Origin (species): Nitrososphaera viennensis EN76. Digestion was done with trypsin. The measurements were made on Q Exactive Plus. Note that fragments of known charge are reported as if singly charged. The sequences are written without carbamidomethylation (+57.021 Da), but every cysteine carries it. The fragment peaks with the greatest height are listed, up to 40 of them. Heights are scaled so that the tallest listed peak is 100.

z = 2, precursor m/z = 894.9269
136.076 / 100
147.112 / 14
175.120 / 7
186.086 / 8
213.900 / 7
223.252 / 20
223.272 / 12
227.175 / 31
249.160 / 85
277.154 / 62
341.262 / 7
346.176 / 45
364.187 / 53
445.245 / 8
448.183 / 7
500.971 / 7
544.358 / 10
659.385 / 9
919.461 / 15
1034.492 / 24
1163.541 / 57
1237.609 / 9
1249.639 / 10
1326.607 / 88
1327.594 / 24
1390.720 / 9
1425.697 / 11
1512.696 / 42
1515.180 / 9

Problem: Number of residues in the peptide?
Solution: Residue count: 15.

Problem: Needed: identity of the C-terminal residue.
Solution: R, that is, arginine.

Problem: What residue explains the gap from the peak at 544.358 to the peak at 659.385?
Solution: A difference of 115.027 is observed; it matches aspartate (D), residue mass 115.027.

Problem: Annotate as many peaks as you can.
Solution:
- y1 +R, 175.120
- y5, 544.358
- y6 +D, 659.385
- y8 +EM, 919.461
- y9 +D, 1034.492
- y10 +E, 1163.541
- y11 +Y, 1326.607
- y13 +SV, 1512.696
- b2 +YL, 277.154
- b3 +S, 364.187
- b3-H2O, 346.176
- b4-H2O, 445.245
- a2, 249.160
- imm. Y, 136.076

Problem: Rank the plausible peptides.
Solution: {"YLSVYEDEMDLAGKR": "99%"}

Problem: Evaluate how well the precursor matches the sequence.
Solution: Referenced to the computed m/z of 894.9273, the error is -0.4 ppm.

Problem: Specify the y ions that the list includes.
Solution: y1, y5, y6, y8, y9, y10, y11 and y13.

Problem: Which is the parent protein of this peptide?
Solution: Nudix hydrolase domain-containing protein (NVIE_020960, A0A060HT90), residues 21 to 35.